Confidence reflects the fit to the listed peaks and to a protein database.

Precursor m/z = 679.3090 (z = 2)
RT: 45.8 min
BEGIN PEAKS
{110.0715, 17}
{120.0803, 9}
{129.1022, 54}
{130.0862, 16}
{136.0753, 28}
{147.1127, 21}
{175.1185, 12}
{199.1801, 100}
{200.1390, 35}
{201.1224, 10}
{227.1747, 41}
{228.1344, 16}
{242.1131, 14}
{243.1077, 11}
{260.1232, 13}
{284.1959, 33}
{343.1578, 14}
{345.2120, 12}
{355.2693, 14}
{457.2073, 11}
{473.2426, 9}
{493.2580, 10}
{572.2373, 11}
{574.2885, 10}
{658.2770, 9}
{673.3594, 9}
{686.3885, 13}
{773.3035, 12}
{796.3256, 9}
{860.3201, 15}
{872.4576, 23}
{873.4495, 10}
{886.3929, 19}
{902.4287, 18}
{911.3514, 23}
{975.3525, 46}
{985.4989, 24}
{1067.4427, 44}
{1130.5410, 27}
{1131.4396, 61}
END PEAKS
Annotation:
a2	199.1801
y9	1131.4396
y1-H2O	129.1022
y7	975.3525
y9-CH4SO	1067.4427
b2	227.1747
b3	284.1959
imm Y	136.0753
y7-CH4SO	911.3514
y1	147.1127
y1-NH3	130.0862
y6	860.3201
y3	457.2073
y4	572.2373
y6-CH4SO	796.3256
Putative peptide: LLGVDC[+57.0215]QDM[+15.9949]YK (99%)
Modified residues: carbamidomethylation on C6 and oxidation on M9; Error: -1.4 ppm; Explained intensity: 58%; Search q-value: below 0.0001

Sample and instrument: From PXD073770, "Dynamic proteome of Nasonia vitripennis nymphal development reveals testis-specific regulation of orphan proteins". Sampled organism(s): Nasonia vitripennis. Digestion of the proteins employed trypsin. The instrument used was Q Exactive HF.